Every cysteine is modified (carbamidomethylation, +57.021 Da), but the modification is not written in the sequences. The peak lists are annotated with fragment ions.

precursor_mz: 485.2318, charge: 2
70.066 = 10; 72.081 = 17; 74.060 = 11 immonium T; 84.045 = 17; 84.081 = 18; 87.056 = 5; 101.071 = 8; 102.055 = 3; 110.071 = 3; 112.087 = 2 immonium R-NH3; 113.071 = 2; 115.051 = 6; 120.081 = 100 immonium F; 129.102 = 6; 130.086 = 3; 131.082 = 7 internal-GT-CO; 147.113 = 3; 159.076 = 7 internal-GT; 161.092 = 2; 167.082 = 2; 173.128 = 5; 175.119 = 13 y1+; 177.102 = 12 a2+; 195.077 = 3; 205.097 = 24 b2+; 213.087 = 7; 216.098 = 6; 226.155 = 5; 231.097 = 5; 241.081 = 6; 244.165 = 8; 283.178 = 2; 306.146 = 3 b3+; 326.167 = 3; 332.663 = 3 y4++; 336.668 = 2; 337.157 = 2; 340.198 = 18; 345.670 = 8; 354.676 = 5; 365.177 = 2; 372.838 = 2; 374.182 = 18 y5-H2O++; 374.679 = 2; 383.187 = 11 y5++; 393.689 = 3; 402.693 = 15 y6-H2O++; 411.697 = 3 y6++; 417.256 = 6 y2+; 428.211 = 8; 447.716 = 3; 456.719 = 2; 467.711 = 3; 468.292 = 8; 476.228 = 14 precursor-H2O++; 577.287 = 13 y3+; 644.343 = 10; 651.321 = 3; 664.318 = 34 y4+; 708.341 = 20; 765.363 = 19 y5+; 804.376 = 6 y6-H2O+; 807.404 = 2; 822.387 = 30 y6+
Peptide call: FGTSCK(gg)R
How sure: firm
PTMs: a diglycine remnant of ubiquitin on K6
Calculated monoisotopic mass: 968.4498 Da
Mass error: -0.8 ppm
Explained intensity: 58%
Bonds covered: 6 of 6
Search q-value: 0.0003
Protein: Protein mono-ADP-ribosyltransferase PARP12 (Parp12, Q8BZ20)
Taxon: Mus musculus
Measured neutral mass: 968.449 Da

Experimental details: Sample species: Mus musculus. Sample conditions: material: macrophages; treatment: vehicle (PBS); extract: K-ε-GG ubiquitin remnant peptide enrichment. Proteolysis: trypsin. Acquisition: HCD on Q Exactive.